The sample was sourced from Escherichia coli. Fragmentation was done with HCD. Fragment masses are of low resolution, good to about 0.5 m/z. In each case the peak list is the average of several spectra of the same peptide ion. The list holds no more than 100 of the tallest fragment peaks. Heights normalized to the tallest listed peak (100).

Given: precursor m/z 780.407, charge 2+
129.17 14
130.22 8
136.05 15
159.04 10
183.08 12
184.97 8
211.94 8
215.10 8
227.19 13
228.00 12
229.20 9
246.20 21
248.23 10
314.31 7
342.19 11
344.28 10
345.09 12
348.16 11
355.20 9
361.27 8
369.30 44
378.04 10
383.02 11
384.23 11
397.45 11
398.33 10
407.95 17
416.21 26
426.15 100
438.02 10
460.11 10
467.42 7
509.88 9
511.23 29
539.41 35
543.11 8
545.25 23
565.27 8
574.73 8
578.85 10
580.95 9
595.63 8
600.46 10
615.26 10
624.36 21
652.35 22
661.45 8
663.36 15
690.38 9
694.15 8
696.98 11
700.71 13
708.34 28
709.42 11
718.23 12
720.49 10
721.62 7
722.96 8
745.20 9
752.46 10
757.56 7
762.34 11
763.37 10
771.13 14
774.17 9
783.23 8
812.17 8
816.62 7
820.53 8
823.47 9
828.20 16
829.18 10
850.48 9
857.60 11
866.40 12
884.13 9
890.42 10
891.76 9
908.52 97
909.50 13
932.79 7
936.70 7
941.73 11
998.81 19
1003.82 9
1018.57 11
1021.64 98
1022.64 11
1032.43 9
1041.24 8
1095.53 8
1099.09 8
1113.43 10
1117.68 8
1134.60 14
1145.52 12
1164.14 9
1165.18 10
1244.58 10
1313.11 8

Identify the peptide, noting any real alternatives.
Q[Gln->pyro-Glu]SLGGLIEAYEAVAR
Estimated confidence: 99%

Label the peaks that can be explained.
{"y2 +AR": 246.20, "y3 +V": 345.09, "y4 +A": 416.21, "y5 +E": 545.25, "y6 +Y": 708.34, "y8 +EA": 908.52, "y9 +I": 1021.64, "y10 +L": 1134.60, "b4": 369.30, "b5 +G": 426.15, "b6 +L": 539.41, "b7 +I": 652.35, "y6-H2O": 690.38, "y7-NH3": 762.34, "y8-H2O": 890.42, "y10-NH3": 1117.68, "a6 or y9++": 511.23, "imm. Y": 136.05, "y6 iso1": 709.42, "y8 iso1": 909.50, "y9 iso1": 1022.64}

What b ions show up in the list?
b4, b5, b6 and b7.

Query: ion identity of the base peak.
The m/z 426.15 peak is b5, meaning the first 5 residues (QSLGG), charge 1+.